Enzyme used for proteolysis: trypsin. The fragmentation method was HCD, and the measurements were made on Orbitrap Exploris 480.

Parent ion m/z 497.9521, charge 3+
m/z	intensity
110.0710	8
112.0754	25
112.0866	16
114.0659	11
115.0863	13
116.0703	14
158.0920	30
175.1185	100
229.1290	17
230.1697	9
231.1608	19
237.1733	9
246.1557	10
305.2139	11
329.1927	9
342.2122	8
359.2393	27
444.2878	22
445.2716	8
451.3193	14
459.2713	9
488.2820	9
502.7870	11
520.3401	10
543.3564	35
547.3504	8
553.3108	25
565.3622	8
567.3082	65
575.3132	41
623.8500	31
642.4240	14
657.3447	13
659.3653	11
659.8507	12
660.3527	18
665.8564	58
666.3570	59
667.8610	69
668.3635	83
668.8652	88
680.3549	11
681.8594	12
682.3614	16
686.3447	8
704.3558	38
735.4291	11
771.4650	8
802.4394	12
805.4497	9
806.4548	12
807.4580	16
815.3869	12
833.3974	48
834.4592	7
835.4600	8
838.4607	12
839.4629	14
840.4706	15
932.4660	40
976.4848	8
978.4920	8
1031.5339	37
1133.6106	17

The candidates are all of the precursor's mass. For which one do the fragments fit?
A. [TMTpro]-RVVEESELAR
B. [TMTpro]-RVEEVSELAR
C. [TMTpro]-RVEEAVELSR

The answer is A. Per candidate, the matched b and y ions number 16 for A, 14 for B and 5 for C.

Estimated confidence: 99%
Assignments:
| m/z | ion |
|---|---|
| 112.09 | immonium R-NH3 |
| 158.09 | y1-NH3 |
| 175.12 | y1 |
| 229.13 | y2-NH3 |
| 231.16 | b1++ |
| 246.16 | y2 |
| 305.21 | whole tag |
| 342.21 | y3-NH3 |
| 359.24 | y3 |
| 459.27 | b5++ |
| 488.28 | y4 |
| 502.79 | b6++ |
| 543.36 | b2-NH3 |
| 567.31 | b7++ |
| 575.31 | y5 |
| 623.85 | b8++ |
| 642.42 | b3-NH3 |
| 659.37 | b9++ |
| 686.34 | y6-H2O |
| 704.36 | y6 |
| 771.47 | b4-NH3 |
| 815.39 | y7-H2O |
| 833.40 | y7 |
| 932.47 | y8 |
| 1031.53 | y9 |
| 1133.61 | b7 |